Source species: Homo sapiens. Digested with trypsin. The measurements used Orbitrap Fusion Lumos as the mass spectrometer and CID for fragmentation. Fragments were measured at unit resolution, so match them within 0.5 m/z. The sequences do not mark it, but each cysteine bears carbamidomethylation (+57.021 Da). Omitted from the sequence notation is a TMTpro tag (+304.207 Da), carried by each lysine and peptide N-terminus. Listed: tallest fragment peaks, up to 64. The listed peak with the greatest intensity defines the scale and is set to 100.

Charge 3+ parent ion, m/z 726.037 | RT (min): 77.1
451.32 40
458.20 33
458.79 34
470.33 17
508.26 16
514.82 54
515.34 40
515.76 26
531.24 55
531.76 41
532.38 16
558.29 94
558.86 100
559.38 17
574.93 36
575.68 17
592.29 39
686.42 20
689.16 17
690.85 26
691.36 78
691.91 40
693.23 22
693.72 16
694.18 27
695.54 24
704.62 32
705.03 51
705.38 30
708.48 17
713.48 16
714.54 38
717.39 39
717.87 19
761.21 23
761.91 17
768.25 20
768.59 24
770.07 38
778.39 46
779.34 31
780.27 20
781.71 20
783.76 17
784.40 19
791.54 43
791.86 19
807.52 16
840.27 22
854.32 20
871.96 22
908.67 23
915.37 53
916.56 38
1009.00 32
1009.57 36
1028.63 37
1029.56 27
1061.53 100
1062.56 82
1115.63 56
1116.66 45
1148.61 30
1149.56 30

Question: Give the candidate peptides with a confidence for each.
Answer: {"FTSGAFLSPSVSVQECR": 0.99}

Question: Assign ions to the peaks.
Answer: y4 592.29; y5 691.36; y6 778.39; y9 1061.53; y9++ 531.24; y10 1148.61; y10++ 574.93; y12++ 705.03; b7 1028.63; b8 1115.63; b8++ 558.29; b7 isotope 1029.56; y9 isotope 1062.56; b8 isotope 1116.66

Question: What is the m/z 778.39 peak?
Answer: The identity of the m/z 778.39 peak is y6: the last 6 residues (SVQECR), charge 1+.

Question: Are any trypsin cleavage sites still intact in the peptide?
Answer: None present.